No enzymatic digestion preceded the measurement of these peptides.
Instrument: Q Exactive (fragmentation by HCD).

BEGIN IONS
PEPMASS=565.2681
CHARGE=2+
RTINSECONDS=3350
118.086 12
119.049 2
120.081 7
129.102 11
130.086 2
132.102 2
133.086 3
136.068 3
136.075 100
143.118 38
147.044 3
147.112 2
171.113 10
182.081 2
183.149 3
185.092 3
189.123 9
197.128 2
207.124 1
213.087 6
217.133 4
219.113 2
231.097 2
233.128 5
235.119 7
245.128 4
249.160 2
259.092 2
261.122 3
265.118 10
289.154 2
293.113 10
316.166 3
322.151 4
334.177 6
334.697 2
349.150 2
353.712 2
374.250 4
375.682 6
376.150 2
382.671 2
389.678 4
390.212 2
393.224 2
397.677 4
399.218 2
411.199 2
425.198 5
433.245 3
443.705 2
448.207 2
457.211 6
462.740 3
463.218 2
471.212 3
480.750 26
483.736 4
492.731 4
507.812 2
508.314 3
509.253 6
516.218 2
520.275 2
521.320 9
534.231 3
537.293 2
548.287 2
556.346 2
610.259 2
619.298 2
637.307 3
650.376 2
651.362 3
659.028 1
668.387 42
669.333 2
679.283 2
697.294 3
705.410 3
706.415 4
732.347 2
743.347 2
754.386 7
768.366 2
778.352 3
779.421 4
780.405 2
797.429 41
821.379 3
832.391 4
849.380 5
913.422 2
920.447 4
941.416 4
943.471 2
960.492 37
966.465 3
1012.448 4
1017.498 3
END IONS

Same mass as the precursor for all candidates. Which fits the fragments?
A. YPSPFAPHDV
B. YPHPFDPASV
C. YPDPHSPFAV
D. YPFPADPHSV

C, i.e. YPDPHSPFAV. In terms of matched b and y ions, the counts are 5 for A, 7 for B, 16 for C and 6 for D.

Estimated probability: 0.99
Peak labels: 136.075 Imm-Y, 118.086 y1, 171.113 y2-H2O, 189.123 y2, 120.081 Imm-F, 754.386 y7, 233.128 a2, 322.151 int PHS, 1012.448 b9, 941.416 b8, 483.736 y9^2, 397.677 b7^2, 966.465 y9, 471.212 b8^2, 316.166 int PFA, 534.231 int PDPHS, 697.294 b6, 261.122 b2, 637.307 int PHSPFA, 433.245 y4, 376.150 b3, 349.150 b6^2, 520.275 y5, 679.283 b6-H2O, 610.259 b5, 913.422 a8